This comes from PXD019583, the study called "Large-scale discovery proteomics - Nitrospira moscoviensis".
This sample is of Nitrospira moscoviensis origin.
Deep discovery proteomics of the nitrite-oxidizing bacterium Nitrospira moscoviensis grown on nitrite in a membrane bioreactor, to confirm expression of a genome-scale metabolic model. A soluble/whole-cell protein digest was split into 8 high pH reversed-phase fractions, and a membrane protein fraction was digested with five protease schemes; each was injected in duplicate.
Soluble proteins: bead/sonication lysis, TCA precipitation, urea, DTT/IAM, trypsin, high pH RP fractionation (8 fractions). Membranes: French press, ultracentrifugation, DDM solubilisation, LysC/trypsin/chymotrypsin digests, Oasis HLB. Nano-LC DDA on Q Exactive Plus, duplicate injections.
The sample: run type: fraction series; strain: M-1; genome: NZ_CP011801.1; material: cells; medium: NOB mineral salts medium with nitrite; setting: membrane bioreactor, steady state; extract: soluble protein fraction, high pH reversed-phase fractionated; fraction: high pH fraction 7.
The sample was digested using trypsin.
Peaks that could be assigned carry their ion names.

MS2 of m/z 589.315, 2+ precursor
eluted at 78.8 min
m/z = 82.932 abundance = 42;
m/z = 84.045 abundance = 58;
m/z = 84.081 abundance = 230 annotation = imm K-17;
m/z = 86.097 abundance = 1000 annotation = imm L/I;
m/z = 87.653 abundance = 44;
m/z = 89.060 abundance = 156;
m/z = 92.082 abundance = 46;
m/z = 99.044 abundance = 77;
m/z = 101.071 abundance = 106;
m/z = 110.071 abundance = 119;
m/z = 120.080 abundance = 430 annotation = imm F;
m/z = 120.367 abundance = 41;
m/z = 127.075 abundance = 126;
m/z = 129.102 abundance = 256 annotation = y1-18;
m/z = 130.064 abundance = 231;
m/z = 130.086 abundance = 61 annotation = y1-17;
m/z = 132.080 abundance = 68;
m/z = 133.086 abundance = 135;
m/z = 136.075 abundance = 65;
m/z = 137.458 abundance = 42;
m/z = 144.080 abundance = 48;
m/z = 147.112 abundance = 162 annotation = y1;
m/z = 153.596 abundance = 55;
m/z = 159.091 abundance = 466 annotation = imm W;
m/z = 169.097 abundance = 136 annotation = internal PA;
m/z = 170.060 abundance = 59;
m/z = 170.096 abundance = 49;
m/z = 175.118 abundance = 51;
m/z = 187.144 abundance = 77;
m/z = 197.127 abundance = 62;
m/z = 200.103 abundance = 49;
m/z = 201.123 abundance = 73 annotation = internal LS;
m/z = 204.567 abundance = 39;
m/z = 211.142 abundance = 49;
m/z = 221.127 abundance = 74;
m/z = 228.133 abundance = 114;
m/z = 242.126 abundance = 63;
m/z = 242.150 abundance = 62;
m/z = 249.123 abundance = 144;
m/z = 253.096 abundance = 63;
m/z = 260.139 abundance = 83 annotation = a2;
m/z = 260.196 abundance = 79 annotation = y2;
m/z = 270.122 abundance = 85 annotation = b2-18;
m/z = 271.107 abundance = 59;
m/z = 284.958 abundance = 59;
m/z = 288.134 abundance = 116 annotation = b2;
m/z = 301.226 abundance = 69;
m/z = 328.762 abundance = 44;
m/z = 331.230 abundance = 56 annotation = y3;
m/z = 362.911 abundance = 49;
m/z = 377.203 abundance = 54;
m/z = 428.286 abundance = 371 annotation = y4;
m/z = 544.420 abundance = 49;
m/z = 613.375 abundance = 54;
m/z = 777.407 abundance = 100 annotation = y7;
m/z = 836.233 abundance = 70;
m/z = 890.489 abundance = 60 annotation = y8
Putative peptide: WTLSFDPALK (confident, 99%)
Modifications: none
Matched intensity: 56%
Bonds covered: 6 of 9
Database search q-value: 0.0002
Species: Nitrospira moscoviensis